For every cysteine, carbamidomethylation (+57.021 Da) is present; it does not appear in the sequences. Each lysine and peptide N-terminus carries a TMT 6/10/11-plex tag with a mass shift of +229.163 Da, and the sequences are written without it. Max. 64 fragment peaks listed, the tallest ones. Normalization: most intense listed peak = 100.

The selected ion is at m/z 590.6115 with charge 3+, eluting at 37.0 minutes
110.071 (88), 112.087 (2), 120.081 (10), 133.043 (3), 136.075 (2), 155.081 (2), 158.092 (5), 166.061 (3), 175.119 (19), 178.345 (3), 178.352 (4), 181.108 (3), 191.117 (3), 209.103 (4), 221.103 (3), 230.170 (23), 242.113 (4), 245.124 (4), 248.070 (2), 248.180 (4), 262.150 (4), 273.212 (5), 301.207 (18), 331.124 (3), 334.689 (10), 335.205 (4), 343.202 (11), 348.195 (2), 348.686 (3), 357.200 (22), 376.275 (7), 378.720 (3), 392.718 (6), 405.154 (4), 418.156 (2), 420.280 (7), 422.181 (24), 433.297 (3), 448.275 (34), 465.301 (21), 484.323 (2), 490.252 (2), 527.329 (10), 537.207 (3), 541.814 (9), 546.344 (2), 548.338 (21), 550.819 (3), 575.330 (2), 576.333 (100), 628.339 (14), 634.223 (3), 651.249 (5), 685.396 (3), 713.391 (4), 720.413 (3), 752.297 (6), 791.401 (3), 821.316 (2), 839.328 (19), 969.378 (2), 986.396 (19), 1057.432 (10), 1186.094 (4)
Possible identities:
1) AFQHAFSTNDCSR, probability 0.99
PTMs: only the fixed ones; Chemical formula: C72[13C]4H113N22[15N]O24S; Calculated mass: 1768.8154 Da; Mass error: -1.5 ppm; Explained intensity: 78%; Bond coverage: 12 of 12; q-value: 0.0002; Observed mass: 1768.813 Da
Matched peaks:
110.071 88 immonium H
112.087 2 immonium R-NH3
120.081 10 immonium F
133.043 3 immonium C(cam)
136.075 2 ?
155.081 2 ?
158.092 5 y1-NH3
166.061 3 ?
175.119 19 y1
178.345 3 ?
178.352 4 ?
181.108 3 int(HA-CO)
191.117 3 ?
209.103 4 int(HA)
221.103 3 ?
230.170 23 tag ion
242.113 4 ?
245.124 4 y2-NH3
248.070 2 int(CS)
248.180 4 ?
262.150 4 y2
273.212 5 a1
301.207 18 b1
331.124 3 int(TND)
334.689 10 ?
335.205 4 ?
343.202 11 ?
348.195 2 b4-H2O^2+
348.686 3 b4-NH3^2+
357.200 22 b4^2+
376.275 7 ?
378.720 3 ?
392.718 6 b5^2+
405.154 4 y3-NH3
418.156 2 int(STND)
420.280 7 a2
422.181 24 y3
433.297 3 ?
448.275 34 b2
465.301 21 ?
484.323 2 ?
490.252 2 ?
527.329 10 ?
537.207 3 y4
541.814 9 ?
546.344 2 ?
548.338 21 a3
550.819 3 ?
575.330 2 ?
576.333 100 b3
628.339 14 ?
634.223 3 y5-NH3
651.249 5 y5
685.396 3 a4
713.391 4 b4
720.413 3 ?
752.297 6 y6
791.401 3 ?
821.316 2 y7-H2O
839.328 19 y7
969.378 2 y8-NH3
986.396 19 y8
1057.432 10 y9
1186.094 4 ?

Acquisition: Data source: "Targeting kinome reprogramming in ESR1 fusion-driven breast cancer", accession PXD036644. Species listed for the study: Homo sapiens and Mus musculus. Recorded for this sample: material: patient-derived xenograft tumor; clinical group: ER-positive breast cancer; fraction: 05. The digestion used trypsin. The fragmentation method was HCD, and the measurements were made on LTQ Orbitrap.